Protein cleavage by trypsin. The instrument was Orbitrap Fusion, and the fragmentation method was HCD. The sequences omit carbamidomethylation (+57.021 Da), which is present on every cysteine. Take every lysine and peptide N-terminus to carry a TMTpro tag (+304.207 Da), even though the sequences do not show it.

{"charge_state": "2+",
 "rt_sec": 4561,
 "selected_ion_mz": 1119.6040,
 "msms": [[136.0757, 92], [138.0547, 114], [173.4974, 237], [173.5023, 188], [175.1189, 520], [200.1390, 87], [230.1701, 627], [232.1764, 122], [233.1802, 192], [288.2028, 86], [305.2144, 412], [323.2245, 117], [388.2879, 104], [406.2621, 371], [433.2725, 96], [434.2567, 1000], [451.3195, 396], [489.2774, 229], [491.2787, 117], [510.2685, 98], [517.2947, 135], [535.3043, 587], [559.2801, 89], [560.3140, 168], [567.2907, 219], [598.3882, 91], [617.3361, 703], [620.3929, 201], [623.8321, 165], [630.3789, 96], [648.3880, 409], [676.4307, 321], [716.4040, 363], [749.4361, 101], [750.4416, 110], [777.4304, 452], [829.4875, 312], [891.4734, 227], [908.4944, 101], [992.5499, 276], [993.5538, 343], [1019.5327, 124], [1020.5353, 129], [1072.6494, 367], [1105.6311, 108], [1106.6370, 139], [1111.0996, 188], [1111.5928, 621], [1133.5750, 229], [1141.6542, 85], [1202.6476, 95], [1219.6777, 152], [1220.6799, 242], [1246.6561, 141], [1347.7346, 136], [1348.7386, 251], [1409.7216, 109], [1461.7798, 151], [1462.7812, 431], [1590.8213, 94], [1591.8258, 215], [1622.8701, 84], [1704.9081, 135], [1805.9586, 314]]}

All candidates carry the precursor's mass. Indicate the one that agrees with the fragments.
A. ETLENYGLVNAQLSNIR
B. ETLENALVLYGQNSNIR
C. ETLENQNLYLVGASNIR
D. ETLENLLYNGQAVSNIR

Select C (ETLENQNLYLVGASNIR).

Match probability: 99%
Fragment ions: 136.0757 -> Imm-Y, 175.1189 -> y1, 288.2028 -> y2, 305.2144 -> intact tag, 406.2621 -> a1, 434.2567 -> b1, 489.2774 -> y4, 517.2947 -> b2-H2O, 535.3043 -> b2, 560.3140 -> y5, 617.3361 -> y6, 620.3929 -> a3, 630.3789 -> b3-H2O, 648.3880 -> b3, 716.4040 -> y7, 749.4361 -> a4, 777.4304 -> b4, 829.4875 -> y8, 891.4734 -> b5, 992.5499 -> y9, 993.5538 -> y9 13C, 1019.5327 -> b6, 1020.5353 -> b6 13C, 1105.6311 -> y10, 1106.6370 -> y10 13C, 1111.0996 -> parent-NH3 2+, 1133.5750 -> b7, 1202.6476 -> y11-NH3, 1219.6777 -> y11, 1246.6561 -> b8, 1347.7346 -> y12, 1409.7216 -> b9, 1461.7798 -> y13, 1590.8213 -> y14